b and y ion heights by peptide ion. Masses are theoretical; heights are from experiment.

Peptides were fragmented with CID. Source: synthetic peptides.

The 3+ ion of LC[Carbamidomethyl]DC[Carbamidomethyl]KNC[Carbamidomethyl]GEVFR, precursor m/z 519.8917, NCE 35
  161.597 0.01 y2++
  175.119 0.01 y1
  211.132 0.01 y3++
  274.122 0.10 b2
  304.164 0.01 y5++
  322.187 0.03 y2
  339.141 0.01 b5++
  384.179 0.03 y6++
  389.149 0.03 b3
  396.162 0.02 b6++
  421.256 0.07 y3
  441.200 0.08 y7++
  476.178 0.05 b7++
  504.688 0.04 b8++
  505.248 0.05 y8++
  549.180 0.01 b4
  550.298 0.03 y4
  569.210 0.03 b9++
  585.263 0.21 y9++
  607.320 0.10 y5
  618.744 0.01 b10++
  642.777 1.00 y10++
  677.275 0.02 b5
  692.278 0.01 b11++
  722.792 0.35 y11++
  767.350 0.03 y6
  791.317 0.01 b6
  881.393 0.02 y7
  951.348 0.01 b7
  1008.370 0.01 b8
  1009.488 0.01 y8
  1137.412 0.01 b9
  1236.481 0.01 b10

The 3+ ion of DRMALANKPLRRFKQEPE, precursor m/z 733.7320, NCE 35
  245.113 0.31 y2
  272.135 0.12 b2
  294.152 0.01 b5++
  374.156 0.04 y3
  389.193 0.02 y6++
  403.176 0.04 b3
  467.243 0.03 y7++
  474.213 0.06 b4
  499.266 0.06 b9++
  502.214 0.05 y4
  545.294 0.07 y8++
  555.808 0.10 b10++
  587.297 0.17 b5
  601.836 0.06 y9++
  630.309 0.21 y5
  633.859 0.26 b11++
  650.362 0.14 y10++
  658.334 0.37 b6
  711.909 0.14 b12++
  714.410 0.37 y11++
  771.431 0.09 y12++
  772.377 0.34 b7
  777.378 0.34 y6
  785.443 0.23 b13++
  806.950 0.42 y13++
  849.491 0.15 b14++
  863.492 0.49 y14++
  899.010 1.00 y15++
  900.472 0.86 b8
  913.520 0.16 b15++
  933.479 0.19 y7
  997.525 0.08 b9
  1026.568 0.07 b17++
  1042.581 0.03 y17++
  1089.580 0.02 y8
  1110.609 0.04 b10
  1202.664 0.01 y9
  1266.710 0.02 b11
  1299.717 0.01 y10
  1422.811 0.01 b12
  1427.812 0.01 y11
  1569.880 0.01 b13

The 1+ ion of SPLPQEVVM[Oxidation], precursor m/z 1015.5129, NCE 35
  298.176 0.01 b3
  364.190 0.01 y3
  395.229 0.01 b4
  493.233 0.02 y4
  523.287 0.06 b5
  621.291 0.01 y5
  652.330 0.16 b6
  718.344 0.98 y6
  751.398 0.61 b7
  831.428 0.21 y7
  850.467 1.00 b8
  928.481 0.01 y8

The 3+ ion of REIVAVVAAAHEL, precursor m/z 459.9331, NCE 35
  132.102 0.02 y1
  143.579 0.01 b2++
  200.121 0.01 b3++
  235.124 0.01 y4++
  261.145 0.03 y2
  285.174 0.01 b5++
  286.151 0.01 b2
  306.161 0.11 y6++
  334.708 0.14 b6++
  355.695 0.23 y7++
  384.242 0.47 b7++
  398.203 0.05 y3
  399.235 0.02 b3
  405.229 0.02 y8++
  419.761 1.00 b8++
  455.279 0.01 b9++
  469.241 0.28 y4
  490.282 0.02 y10++
  490.798 0.07 b10++
  498.303 0.05 b4
  540.278 0.40 y5
  559.327 0.45 b11++
  569.341 0.25 b5
  611.315 0.34 y6
  611.346 0.34 y12++
  623.849 0.87 b12++
  668.409 0.24 b6
  710.383 0.07 y7
  767.477 0.07 b7
  809.452 0.01 y8
  838.515 0.01 b8
  880.489 0.01 y9
  979.557 0.01 y10
  980.589 0.01 b10
  1117.648 0.01 b11

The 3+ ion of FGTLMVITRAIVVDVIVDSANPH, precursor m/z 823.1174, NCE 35
  253.130 0.19 y2
  263.124 0.02 y5++
  306.145 0.02 b3
  367.172 0.46 y3
  370.172 0.03 y7++
  419.229 0.07 b4
  438.210 0.26 y4
  476.248 0.03 y9++
  510.289 0.16 b9++
  525.242 0.32 y5
  533.762 0.03 y10++
  550.269 0.06 b5
  583.296 0.11 y11++
  602.350 0.19 b11++
  640.269 0.52 y6
  649.338 0.17 b6
  651.884 0.30 b12++
  689.372 0.73 y13++
  701.418 0.19 b13++
  739.337 0.60 y7
  758.931 0.59 b14++
  762.422 0.15 b7
  802.941 0.19 y15++
  808.466 0.40 b15++
  852.421 0.33 y8
  853.465 0.24 y16++
  863.470 0.08 b8
  865.008 0.36 b16++
  914.542 0.23 b17++
  951.489 0.17 y9
  959.541 0.08 y18++
  972.055 0.51 b18++
  1015.571 0.49 b19++
  1019.571 0.24 b9
  1051.090 0.91 b20++
  1066.516 0.11 y10
  1081.604 0.09 y20++
  1090.608 0.15 b10
  1108.111 1.00 b21++
  1156.638 0.18 b22++
  1160.638 0.05 y22++
  1165.585 0.10 y11
  1203.692 0.20 b11
  1264.653 0.06 y12
  1302.760 0.13 b12
  1377.737 0.36 y13
  1401.829 0.20 b13
  1448.774 0.01 y14
  1516.856 0.04 b14
  1604.875 0.01 y15
  1615.924 0.01 b15
  1729.008 0.01 b16

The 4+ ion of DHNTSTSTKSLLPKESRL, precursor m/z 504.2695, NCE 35
  184.072 0.01 b3++
  188.121 0.01 y3++
  211.462 0.01 y5+++
  234.596 0.01 b4++
  253.093 0.25 b2
  278.112 0.01 b5++
  281.508 0.02 y7+++
  288.203 0.03 y2
  328.635 0.01 b6++
  348.213 0.01 y9+++
  365.216 0.42 y6++
  367.136 0.05 b3
  372.151 0.03 b7++
  375.235 0.24 y3
  391.523 0.14 b11+++
  421.758 0.09 y7++
  424.594 0.11 y11+++
  429.218 0.08 b12+++
  453.605 0.13 y12+++
  461.569 0.03 b13+++
  468.184 0.16 b4
  478.300 0.23 y8++
  486.723 0.49 b9++
  487.287 0.22 y13+++
  504.267 0.01 b14+++
  504.278 0.01 y4
  516.298 0.08 y14+++
  530.239 0.03 b10++
  547.281 0.07 b15+++
  549.981 0.11 y15+++
  555.216 0.06 b5
  576.292 0.15 b16+++
  585.864 0.26 y10++
  586.781 0.13 b11++
  587.995 1.00 y16+++
  628.325 0.12 b17+++
  632.373 0.17 y5
  633.681 0.46 y17+++
  636.388 0.22 y11++
  643.323 0.14 b12++
  656.263 0.05 b6
  679.904 0.25 y12++
  729.425 0.23 y6
  730.428 0.22 y13++
  743.295 0.03 b7
  755.897 0.02 b14++
  773.944 0.16 y14++
  820.418 0.01 b15++
  824.467 0.02 y15++
  842.509 0.02 y7
  844.343 0.03 b8
  881.489 0.01 y16++
  955.594 0.01 y8
  972.438 0.01 b9
  1042.625 0.02 y9
  1059.470 0.01 b10
  1170.720 0.01 y10
  1172.554 0.01 b11
  1285.638 0.01 b12

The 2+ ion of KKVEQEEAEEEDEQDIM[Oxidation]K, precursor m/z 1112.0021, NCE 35
  356.266 0.03 b3
  407.232 0.09 y3
  485.308 0.08 b4
  522.259 0.06 y4
  613.367 0.06 b5
  650.318 0.07 y5
  741.301 0.01 y12++
  742.409 0.18 b6
  779.360 0.30 y6
  787.347 0.02 b13++
  805.822 0.01 y13++
  851.376 0.01 b14++
  871.452 0.26 b7
  894.387 0.18 y7
  908.890 0.18 b15++
  934.373 0.01 y15++
  942.489 0.26 b8
  965.432 0.21 b16++
  983.907 0.02 y16++
  1023.430 0.16 y8
  1038.949 0.39 b17++
  1047.955 0.79 y17++
  1071.532 1.00 b9
  1152.473 0.24 y9
  1200.574 0.29 b10
  1281.515 0.16 y10
  1329.617 0.27 b11
  1352.552 0.28 y11
  1444.644 0.61 b12
  1481.595 0.17 y12
  1573.686 0.20 b13
  1610.637 0.08 y13
  1701.745 0.15 b14
  1738.696 0.06 y14
  1816.772 0.30 b15
  1867.739 0.08 y15
  1929.856 0.20 b16
  1966.807 0.08 y16

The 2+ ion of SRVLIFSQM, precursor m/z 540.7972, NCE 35
  244.140 0.05 b2
  278.117 0.08 y2
  285.192 0.01 b5++
  343.209 0.01 b3
  358.726 0.03 b6++
  365.149 0.18 y3
  402.242 0.04 b7++
  456.293 0.19 b4
  466.272 0.26 b8++
  497.281 0.02 y8++
  512.217 1.00 y4
  569.377 0.75 b5
  625.301 0.13 y5
  716.445 0.38 b6
  738.385 0.01 y6
  803.477 0.13 b7
  837.454 0.06 y7
  931.536 0.20 b8

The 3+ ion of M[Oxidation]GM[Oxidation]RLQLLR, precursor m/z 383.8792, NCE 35
  175.119 0.05 y1
  201.147 0.05 y3++
  205.064 0.06 b2
  254.604 0.07 b4++
  265.176 0.09 y4++
  288.203 0.32 y2
  311.146 0.17 b5++
  321.719 0.03 y5++
  352.100 0.08 b3
  375.175 0.57 b6++
  399.769 0.36 y6++
  401.287 0.80 y3
  431.717 0.04 b7++
  473.287 0.44 y7++
  488.259 0.03 b8++
  501.797 1.00 y8++
  508.201 0.05 b4
  529.346 0.30 y4
  621.285 0.07 b5
  642.430 0.02 y5
  749.343 0.01 b6
  862.427 0.01 b7

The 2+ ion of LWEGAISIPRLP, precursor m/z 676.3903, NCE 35
  229.155 0.01 y2
  300.171 0.08 b2
  385.256 0.02 y3
  398.258 0.01 y7++
  429.213 0.04 b3
  433.777 0.01 y8++
  462.287 0.01 y9++
  482.309 1.00 y4
  486.235 0.01 b4
  526.809 0.02 y10++
  557.272 0.11 b5
  562.317 0.03 b10++
  595.393 0.17 y5
  618.859 0.13 b11++
  670.356 0.02 b6
  682.425 0.35 y6
  757.388 0.09 b7
  795.509 0.17 y7
  866.546 0.03 y8
  870.472 0.24 b8
  923.567 0.09 y9
  967.525 0.01 b9
  1052.610 0.12 y10
  1123.626 0.03 b10
  1236.710 0.05 b11
  1238.689 0.01 y11

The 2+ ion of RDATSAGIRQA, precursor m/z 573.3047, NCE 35
  218.114 0.05 y2
  266.130 0.01 b5++
  272.135 0.28 b2
  308.182 0.01 y6++
  330.159 0.03 b7++
  343.172 0.04 b3
  351.698 0.02 y7++
  374.215 0.04 y3
  386.701 0.02 b8++
  402.222 0.04 y8++
  437.741 0.03 y9++
  444.220 0.07 b4
  464.752 0.95 b9++
  487.299 0.08 y4
  495.254 0.03 y10++
  528.781 1.00 b10++
  531.252 0.11 b5
  544.320 0.14 y5
  602.289 0.17 b6
  615.357 0.10 y6
  659.311 0.19 b7
  702.389 0.12 y7
  772.395 0.33 b8
  803.437 0.16 y8
  874.474 0.54 y9
  928.496 0.09 b9
  989.501 0.13 y10

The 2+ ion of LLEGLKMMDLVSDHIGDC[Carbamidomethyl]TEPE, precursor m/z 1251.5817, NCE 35
  356.218 0.02 b3
  374.156 0.02 y3
  413.239 0.07 b4
  475.203 0.01 y4
  526.324 0.14 b5
  622.343 0.01 b11++
  630.246 0.02 y11++
  635.234 0.09 y5
  654.419 0.13 b6
  679.780 0.02 y12++
  723.373 0.03 b13++
  736.322 0.02 y13++
  750.261 0.03 y6
  785.459 0.30 b7
  791.902 0.10 b14++
  793.836 0.01 y14++
  807.283 0.10 y7
  848.444 0.11 b15++
  859.356 0.03 y15++
  876.955 0.05 b16++
  916.499 0.29 b8
  920.367 0.21 y8
  924.876 0.05 y16++
  988.924 0.10 y17++
  1014.484 0.16 b18++
  1031.526 1.00 b9
  1045.466 0.09 y18++
  1057.426 0.80 y9
  1065.007 0.22 b19++
  1073.976 0.23 y19++
  1144.610 0.29 b10
  1172.452 0.22 y10
  1178.055 0.23 b21++
  1195.040 0.08 y21++
  1243.679 0.10 b11
  1259.484 0.20 y11
  1330.711 0.16 b12
  1358.553 0.36 y12
  1445.738 0.50 b13
  1471.637 0.88 y13
  1582.797 0.35 b14
  1586.664 0.34 y14
  1695.881 0.58 b15
  1717.704 0.27 y15
  1752.902 0.10 b16
  1848.745 0.31 y16
  1867.929 0.36 b17
  1976.840 0.08 y17

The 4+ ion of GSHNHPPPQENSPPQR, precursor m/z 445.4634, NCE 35
  145.061 0.01 b2
  175.119 0.01 y1
  200.619 0.01 y3++
  210.763 0.01 b6+++
  243.114 0.01 b7+++
  249.145 0.62 y4++
  267.114 0.02 b5++
  275.465 0.01 b8+++
  282.120 0.01 b3
  292.661 0.06 y5++
  303.178 0.03 y2
  315.641 0.01 b6++
  318.151 0.02 b9+++
  349.683 0.02 y6++
  361.165 0.04 b10+++
  364.167 0.01 b7++
  396.163 0.01 b4
  399.179 0.15 b11+++
  400.230 0.39 y3
  412.694 0.03 b8++
  414.204 0.01 y7++
  428.190 1.00 b12+++
  460.541 0.02 b13+++
  461.897 0.01 y12+++
  476.723 0.18 b9++
  492.892 0.01 b14+++
  497.283 0.81 y4
  499.911 0.01 y13+++
  526.760 0.01 y9++
  533.221 0.17 b5
  535.578 0.01 b15+++
  541.244 0.14 b10++
  574.608 0.01 y15+++
  575.286 0.01 y10++
  584.315 0.09 y5
  598.266 0.27 b11++
  623.812 0.34 y11++
  630.274 0.01 b6
  641.782 0.40 b12++
  692.342 0.01 y12++
  698.358 0.01 y6
  727.327 0.01 b7
  817.893 0.01 y14++
  824.380 0.01 b8
  827.401 0.01 y7
  952.438 0.01 b9
  955.459 0.01 y8
  1081.481 0.01 b10

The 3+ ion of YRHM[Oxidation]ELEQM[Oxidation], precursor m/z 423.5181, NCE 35
  166.053 0.18 y1
  229.119 0.01 b3++
  294.112 0.02 y2
  302.637 0.01 b4++
  320.172 0.01 b2
  367.158 0.03 b5++
  423.154 0.01 y3
  423.700 0.01 b6++
  457.231 0.01 b3
  475.191 0.01 y7++
  488.221 0.27 b7++
  536.238 0.01 y4
  552.251 1.00 b8++
  553.242 0.68 y8++
  604.266 0.01 b4
  665.281 0.01 y5
  733.309 0.01 b5
  812.316 0.01 y6
  846.393 0.01 b6
  975.435 0.01 b7